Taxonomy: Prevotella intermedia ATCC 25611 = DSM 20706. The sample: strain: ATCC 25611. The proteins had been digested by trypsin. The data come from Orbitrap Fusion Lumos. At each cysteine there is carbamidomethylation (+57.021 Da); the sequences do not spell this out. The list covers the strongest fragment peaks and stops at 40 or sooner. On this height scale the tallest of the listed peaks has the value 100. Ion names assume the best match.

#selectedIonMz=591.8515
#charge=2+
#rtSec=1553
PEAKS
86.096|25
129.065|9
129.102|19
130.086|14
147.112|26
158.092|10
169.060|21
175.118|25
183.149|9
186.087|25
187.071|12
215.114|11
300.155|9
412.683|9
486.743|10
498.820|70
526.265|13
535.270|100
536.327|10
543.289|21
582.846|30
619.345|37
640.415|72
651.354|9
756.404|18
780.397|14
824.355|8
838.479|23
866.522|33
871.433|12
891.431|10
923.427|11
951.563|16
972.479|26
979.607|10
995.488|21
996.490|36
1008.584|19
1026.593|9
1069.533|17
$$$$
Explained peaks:
86.096	imm L/I
158.092	y1-NH3
169.060	b2-H2O
175.118	y1
187.071	b2
215.114	y2-NH3
300.155	b3
498.820	y9++
526.265	b5-NH3
543.289	b5
582.846	prec-H2O++
640.415	y6
838.479	b8
866.522	y8-NH3
951.563	b9
979.607	y9-NH3
1008.584	b10
Call: GEISRPVVLGR
Estimated probability: 99%
Monoisotopic mass: 1181.6881 Da | Precursor error: +0.3 ppm | Explained intensity: 48% | Cleavages seen: 6 of 10 | Protein: Urocanate hydratase (hutU, A0A2A6EE48) | Position in protein: 524-534 | Species: Prevotella intermedia | Measured neutral mass: 1181.688 Da | Stretches of unproven order: G1-E2, S4-R5, P6-V8
Probable co-eluting peptide: IPTDHPEFVK, 2+, precursor 591.81. Ions: y1 147.112, y5 619.345, y6 756.404, y7 871.433, y8 972.479, y9 1069.533